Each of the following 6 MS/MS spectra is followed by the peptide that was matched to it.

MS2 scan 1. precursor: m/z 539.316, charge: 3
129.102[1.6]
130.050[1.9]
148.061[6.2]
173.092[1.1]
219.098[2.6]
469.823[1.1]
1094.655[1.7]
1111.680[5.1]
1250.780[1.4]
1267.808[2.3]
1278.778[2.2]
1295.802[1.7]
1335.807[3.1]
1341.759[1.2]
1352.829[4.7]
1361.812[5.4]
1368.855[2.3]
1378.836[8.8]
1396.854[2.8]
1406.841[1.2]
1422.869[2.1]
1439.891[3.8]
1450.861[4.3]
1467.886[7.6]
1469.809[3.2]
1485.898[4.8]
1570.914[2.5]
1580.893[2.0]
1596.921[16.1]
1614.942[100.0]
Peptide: KATRKRVRDALTAE picked at isotope +1
Confidence in the match: probable, 90%
Assignments:
p+: 1614.942
b12-H2O+: 1378.836
b13+: 1467.886
y1+: 148.061
b9+: 1111.680
b13-NH3+: 1450.861
a13+: 1439.891
y13-NH3+: 1469.809
b12+: 1396.854
y2+: 219.098
a11+: 1267.808
a12+: 1368.855
b11-NH3+: 1278.778
y1-H2O+: 130.050
b9-NH3+: 1094.655
b11+: 1295.802

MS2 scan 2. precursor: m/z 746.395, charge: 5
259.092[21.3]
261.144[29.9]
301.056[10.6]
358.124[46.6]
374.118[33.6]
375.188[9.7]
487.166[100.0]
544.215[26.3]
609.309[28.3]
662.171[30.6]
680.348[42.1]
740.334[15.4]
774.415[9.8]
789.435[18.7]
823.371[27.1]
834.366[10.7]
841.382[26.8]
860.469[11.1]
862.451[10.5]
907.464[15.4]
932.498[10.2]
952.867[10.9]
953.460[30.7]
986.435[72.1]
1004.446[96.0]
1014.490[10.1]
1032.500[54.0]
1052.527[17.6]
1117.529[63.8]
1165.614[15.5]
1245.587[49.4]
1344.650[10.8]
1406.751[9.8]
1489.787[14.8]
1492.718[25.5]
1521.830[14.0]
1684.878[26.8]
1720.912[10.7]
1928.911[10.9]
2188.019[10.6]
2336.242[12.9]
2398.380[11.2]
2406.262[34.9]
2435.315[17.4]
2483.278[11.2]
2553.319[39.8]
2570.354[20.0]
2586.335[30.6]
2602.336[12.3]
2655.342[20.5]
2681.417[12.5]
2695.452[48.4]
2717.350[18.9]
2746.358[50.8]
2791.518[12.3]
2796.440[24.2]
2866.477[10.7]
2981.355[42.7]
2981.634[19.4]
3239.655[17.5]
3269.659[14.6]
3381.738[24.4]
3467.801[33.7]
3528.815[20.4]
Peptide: VVDC[Carbamidomethyl]TIKTDPVTGRSRGFGFVLFKDAASVDKVLE picked at isotope +1
Confidence in the match: probable, 90%
Assignments:
b9+: 1032.500
y25+: 2695.452
b23+: 2553.319
b22+: 2406.262
y2+: 261.144
b25+: 2796.440
y32+: 3528.815
y7+: 789.435
b30+: 3239.655
b24+: 2681.417
y8+: 860.469
y16-NH3+: 1720.912
p++++: 932.498
b9-H2O+: 1014.490

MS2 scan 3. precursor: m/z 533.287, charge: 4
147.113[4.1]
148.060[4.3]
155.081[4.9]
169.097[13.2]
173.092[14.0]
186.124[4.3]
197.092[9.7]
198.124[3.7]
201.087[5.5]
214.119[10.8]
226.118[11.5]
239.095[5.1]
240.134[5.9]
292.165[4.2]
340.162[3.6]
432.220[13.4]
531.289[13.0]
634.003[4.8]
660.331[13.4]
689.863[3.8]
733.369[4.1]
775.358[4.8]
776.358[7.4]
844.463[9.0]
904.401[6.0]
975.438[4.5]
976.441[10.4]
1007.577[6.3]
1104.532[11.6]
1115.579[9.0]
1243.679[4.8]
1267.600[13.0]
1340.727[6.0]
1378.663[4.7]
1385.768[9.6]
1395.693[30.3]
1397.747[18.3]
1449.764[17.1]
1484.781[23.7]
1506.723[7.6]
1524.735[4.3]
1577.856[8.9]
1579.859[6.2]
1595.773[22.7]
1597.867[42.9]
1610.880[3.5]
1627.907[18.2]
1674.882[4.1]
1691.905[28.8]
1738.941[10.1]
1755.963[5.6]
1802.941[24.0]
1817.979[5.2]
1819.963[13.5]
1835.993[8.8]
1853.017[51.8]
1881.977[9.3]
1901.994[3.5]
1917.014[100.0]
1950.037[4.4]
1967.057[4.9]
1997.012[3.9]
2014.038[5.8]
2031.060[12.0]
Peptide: VNPQNKAARLQISM[Oxidation]C[Carbamidomethyl]QKK
Confidence in the match: probable, 90%
Assignments:
y16+: 1917.014
y16-CH4SO+: 1853.017
y14+: 1691.905
y15-NH3+: 1802.941
y14-CH4SO+: 1627.907
y12+: 1449.764
y15+: 1819.963
y17+: 2031.060
b2+: 214.119
b2-NH3+: 197.092
y12-CH4SO+: 1385.768
y13+: 1577.856
y17-NH3+: 2014.038
y15-CH4SO+: 1755.963
y17-CH4SO+: 1967.057
a2+: 186.124
y6-CH4SO+: 733.369
y14-NH3+: 1674.882
y1+: 147.113
y11++: 689.863
internal NPQ: 340.162

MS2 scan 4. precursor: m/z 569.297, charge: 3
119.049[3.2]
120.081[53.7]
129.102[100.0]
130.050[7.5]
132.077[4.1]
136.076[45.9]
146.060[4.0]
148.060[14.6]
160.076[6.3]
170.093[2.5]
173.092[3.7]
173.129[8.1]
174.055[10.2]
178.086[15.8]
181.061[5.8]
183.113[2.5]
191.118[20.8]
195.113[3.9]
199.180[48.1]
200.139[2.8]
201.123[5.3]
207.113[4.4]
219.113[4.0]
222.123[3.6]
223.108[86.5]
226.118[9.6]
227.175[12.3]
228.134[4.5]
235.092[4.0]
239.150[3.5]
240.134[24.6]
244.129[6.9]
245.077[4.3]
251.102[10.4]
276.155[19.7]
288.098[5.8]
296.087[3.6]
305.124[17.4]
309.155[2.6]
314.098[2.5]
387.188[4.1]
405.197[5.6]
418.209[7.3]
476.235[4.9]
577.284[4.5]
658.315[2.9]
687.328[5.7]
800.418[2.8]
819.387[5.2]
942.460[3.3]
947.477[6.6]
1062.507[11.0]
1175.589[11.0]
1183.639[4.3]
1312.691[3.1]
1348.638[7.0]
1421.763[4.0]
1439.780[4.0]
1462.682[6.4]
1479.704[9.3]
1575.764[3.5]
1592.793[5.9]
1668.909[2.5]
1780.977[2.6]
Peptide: IINW[Trp->Kynurenin]LDKNQTAEKE
Confidence in the match: probable, 90%
Assignments:
a2+: 199.180
y2+: 276.155
y1+: 148.060
b2+: 227.175
y10+: 1175.589
y9+: 1062.507
y12+: 1479.704
y1-H2O+: 130.050
internal INW[Trp->Kynurenin]: 418.209
y11-NH3+: 1348.638
y8+: 947.477
y12-NH3+: 1462.682
y13+: 1592.793
y6-H2O+: 687.328
y3+: 405.197
y7+: 819.387
y4+: 476.235
y5+: 577.284
y3-H2O+: 387.188
y13-NH3+: 1575.764

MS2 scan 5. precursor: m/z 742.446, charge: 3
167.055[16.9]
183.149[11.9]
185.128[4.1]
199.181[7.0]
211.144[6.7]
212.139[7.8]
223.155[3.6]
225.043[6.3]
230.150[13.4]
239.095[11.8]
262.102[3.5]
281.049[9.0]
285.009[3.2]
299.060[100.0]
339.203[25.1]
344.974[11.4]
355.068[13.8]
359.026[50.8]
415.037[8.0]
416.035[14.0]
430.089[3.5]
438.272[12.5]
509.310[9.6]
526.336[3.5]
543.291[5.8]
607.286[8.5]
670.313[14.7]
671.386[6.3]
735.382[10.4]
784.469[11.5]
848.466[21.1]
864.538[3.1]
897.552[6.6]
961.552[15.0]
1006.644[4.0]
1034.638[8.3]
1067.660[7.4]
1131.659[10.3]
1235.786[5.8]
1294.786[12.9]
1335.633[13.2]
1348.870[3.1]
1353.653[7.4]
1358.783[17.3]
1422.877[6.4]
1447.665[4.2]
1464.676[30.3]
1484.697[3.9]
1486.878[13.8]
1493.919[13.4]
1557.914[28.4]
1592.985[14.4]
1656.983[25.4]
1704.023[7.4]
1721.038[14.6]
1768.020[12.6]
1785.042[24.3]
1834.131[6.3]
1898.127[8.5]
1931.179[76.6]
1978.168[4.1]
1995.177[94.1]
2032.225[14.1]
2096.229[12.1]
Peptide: KTPLQVAKGGLGLILKRM[Oxidation]VEG picked at isotope +1
Confidence in the match: secure, 99%
Assignments:
y19+: 1995.177
y19-CH4SO+: 1931.179
y15+: 1557.914
y16+: 1656.983
internal PLQ: 339.203
y17+: 1785.042
y7+: 848.466
y13+: 1358.783
y8+: 961.552
y17-CH4SO+: 1721.038
y16-CH4SO+: 1592.985
y20-CH4SO+: 2032.225
y14+: 1486.878
b2+: 230.150
y15-CH4SO+: 1493.919
y13-CH4SO+: 1294.786
y17-NH3+: 1768.020
internal PLQV: 438.272
y20+: 2096.229
y7-CH4SO+: 784.469
y6+: 735.382
y10+: 1131.659
internal PLQVA: 509.310
y18+: 1898.127
y5+: 607.286
b2-H2O+: 212.139
y10-CH4SO+: 1067.660
y8-CH4SO+: 897.552
y14-CH4SO+: 1422.877
y18-CH4SO+: 1834.131
y13-NH3++: 671.386
y5-CH4SO+: 543.291
y19-NH3+: 1978.168

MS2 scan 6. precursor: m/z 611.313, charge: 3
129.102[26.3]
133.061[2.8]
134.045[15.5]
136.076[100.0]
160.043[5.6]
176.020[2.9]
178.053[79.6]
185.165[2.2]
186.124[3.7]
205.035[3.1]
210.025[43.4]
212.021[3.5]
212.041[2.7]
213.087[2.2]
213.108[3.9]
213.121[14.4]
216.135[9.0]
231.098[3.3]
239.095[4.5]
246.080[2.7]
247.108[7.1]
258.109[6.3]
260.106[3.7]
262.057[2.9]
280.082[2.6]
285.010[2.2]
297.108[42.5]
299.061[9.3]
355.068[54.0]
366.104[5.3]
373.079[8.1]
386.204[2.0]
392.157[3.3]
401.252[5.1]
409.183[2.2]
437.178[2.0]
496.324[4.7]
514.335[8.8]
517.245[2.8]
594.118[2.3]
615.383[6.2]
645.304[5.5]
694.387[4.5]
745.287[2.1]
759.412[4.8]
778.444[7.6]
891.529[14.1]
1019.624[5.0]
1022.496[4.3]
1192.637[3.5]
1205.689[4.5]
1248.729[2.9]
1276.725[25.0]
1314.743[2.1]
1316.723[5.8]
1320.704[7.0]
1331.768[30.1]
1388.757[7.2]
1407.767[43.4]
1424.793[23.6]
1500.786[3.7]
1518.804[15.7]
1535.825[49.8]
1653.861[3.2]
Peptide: SKGKITYLKGEAMQYD
Confidence in the match: secure, 99%
Assignments:
Y immonium: 136.076
b14+: 1535.825
b13+: 1407.767
y2+: 297.108
b12+: 1276.725
b14-NH3+: 1518.804
y1+: 134.045
b8+: 891.529
b2+: 216.135
b5+: 514.335
b7+: 778.444
internal GEA: 258.109
b6+: 615.383
b4+: 401.252
b9+: 1019.624
b14-H2O++: 759.412
b5-H2O+: 496.324
b11+: 1205.689
internal MQ: 260.106
internal KG: 186.124
a12+: 1248.729
internal KGEA: 386.204

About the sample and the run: The specimen is from Homo sapiens. Proteolytic enzyme: Glu-C. The measurements were made on Q Exactive. Multiply charged fragments may be listed at their singly charged m/z, since the data were charge-deconvoluted.